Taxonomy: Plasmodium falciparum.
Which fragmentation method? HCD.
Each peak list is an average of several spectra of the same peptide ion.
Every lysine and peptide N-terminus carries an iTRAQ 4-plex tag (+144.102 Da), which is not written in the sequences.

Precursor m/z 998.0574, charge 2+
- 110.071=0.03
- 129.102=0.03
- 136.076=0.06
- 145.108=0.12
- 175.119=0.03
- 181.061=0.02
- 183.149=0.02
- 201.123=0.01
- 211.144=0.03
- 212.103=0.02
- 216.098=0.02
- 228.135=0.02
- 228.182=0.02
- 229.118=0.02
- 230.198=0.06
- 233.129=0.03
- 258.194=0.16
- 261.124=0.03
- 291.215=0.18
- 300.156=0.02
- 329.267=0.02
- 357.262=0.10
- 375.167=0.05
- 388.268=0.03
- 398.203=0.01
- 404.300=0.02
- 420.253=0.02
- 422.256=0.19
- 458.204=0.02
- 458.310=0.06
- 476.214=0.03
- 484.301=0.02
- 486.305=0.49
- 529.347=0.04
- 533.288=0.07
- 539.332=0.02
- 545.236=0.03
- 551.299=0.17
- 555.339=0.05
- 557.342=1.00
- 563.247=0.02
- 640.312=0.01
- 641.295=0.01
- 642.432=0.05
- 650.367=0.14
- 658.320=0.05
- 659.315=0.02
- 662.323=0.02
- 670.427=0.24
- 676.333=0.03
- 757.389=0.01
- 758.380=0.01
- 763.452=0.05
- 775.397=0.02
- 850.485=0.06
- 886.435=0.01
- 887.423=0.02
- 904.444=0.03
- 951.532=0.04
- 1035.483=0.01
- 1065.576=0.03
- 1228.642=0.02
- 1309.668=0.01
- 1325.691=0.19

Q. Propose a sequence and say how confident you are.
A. LVEALPYNTSLVEMK [99%]

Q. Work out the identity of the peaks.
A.
- 557.342: b(4)
- 486.305: b(3)
- 670.427: b(5)
- 422.256: y(2)
- 1325.691: y(10)
- 291.215: y(1)
- 551.299: y(3)
- 258.194: b(1)
- 650.367: y(4)
- 145.108: intact tag
- 357.262: b(2)
- 533.288: y(8)^2
- 136.076: imm. Y
- 850.485: y(6)
- 230.198: a(1)
- 458.310: a(3)
- 642.432: a(5)
- 375.167: PYN internal
- 763.452: y(5)
- 529.347: a(4)
- 951.532: y(7)
- 1065.576: y(8)
- 233.129: PY-CO internal
- 261.124: PY internal
- 476.214: PYNT internal
- 211.144: LP internal
- 676.333: PYNTSL internal
- 563.247: PYNTS internal
- 329.267: a(2)
- 539.332: b(4)-H2O
- 183.149: LP-CO internal
- 300.156: VEA internal
- 1228.642: y(9)
- 216.098: NT internal
- 229.118: VE internal
- 201.123: SL internal

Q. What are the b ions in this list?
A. b1, b2, b3, b4 and b5.

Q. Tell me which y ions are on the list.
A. y1, y2, y3, y4, y5, y6, y7, y8, y9 and y10.